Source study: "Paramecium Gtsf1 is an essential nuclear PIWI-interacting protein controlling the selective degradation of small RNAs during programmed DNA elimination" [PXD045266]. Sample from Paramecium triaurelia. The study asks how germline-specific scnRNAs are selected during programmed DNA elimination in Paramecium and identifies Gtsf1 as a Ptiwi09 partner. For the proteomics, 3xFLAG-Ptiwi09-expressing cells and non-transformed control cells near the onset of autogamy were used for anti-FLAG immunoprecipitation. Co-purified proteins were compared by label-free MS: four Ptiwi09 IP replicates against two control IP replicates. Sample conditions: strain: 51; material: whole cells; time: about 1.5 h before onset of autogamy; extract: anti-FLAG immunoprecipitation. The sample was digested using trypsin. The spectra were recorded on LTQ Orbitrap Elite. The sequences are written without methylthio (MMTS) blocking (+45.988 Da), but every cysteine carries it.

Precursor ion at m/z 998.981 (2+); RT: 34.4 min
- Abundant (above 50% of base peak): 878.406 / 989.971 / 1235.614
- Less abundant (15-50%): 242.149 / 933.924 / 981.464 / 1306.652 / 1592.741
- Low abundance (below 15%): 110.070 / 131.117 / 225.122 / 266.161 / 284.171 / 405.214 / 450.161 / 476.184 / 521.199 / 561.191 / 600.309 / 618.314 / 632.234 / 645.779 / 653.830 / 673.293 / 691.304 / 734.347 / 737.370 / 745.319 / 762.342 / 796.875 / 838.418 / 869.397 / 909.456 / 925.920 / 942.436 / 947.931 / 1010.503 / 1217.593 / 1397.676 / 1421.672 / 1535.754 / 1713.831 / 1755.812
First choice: IQYGNDAPQTATHSTQHK
Est. probability: 0.99
Theoretical neutral mass: 1995.9399 Da | Share of listed intensity explained: 89% | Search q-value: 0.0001 | Precursor neutral mass: 1995.947 Da | Specificity: one end was not made by the enzyme | Order not fixed by the main ion series: G4-N5, P8-Q9, S14-Q16
Peak identities: 1235.614 is y11, 878.406 is y16++, 989.971 is precursor-H2O++, 1306.652 is y12, 242.149 is b2, 933.924 is y17-NH3++, 1592.741 is y15, 450.161 is YGND internal, 1755.812 is y16, 925.920 is b17++, 838.418 is y7, 762.342 is b7, 1010.503 is y9, 691.304 is b6, 600.309 is y5, 796.875 is y15++, 737.370 is y6, 942.436 is y17++, 284.171 is y2, 1421.672 is y13, 909.456 is y8, 869.397 is y16-H2O++, 618.314 is y11++, 653.830 is y12++, 745.319 is b7-NH3, 1217.593 is y11-H2O, 405.214 is b3, 673.293 is b6-H2O, 225.122 is b2-NH3, 734.347 is a7, 110.070 is imm(H), 266.161 is y2-H2O